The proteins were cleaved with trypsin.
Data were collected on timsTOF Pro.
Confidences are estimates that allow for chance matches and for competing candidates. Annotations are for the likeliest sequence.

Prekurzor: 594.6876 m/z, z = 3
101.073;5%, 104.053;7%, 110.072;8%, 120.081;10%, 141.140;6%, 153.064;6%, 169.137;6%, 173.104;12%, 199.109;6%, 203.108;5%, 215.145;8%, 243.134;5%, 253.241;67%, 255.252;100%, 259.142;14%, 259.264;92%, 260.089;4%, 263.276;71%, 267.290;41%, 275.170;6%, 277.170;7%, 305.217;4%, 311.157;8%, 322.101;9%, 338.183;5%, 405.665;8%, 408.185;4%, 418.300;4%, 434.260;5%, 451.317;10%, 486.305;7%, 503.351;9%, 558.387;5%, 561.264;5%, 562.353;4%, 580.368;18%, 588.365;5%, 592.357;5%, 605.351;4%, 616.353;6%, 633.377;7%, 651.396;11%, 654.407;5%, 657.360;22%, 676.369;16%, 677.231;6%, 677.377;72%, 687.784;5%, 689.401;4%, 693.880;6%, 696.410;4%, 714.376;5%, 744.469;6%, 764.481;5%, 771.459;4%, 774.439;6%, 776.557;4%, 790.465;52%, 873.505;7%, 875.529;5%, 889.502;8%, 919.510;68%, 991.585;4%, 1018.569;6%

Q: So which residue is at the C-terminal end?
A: Lysine (K).

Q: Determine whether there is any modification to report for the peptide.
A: Yes. Mods: a TMTpro tag on the N-terminus and a TMTpro tag on K11.

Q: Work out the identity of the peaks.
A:
451.317 y1+ +K[TMTpro]
580.368 y2+ +E
651.396 y3+ +A
764.481 y4+ +L
418.300 b1+ +[TMTpro]-I
562.353 b3+ +SG
677.377 b4+ +D
790.465 b5+ +L
919.510 b6+ +E
1018.569 b7+ +V
633.377 y3-H2O+
260.089 internal-SGD
305.217 intact tag

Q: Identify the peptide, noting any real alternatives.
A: [TMTpro]-ISGDLEVLAEK[TMTpro]
P(correct): 99%
Other contenders: nothing close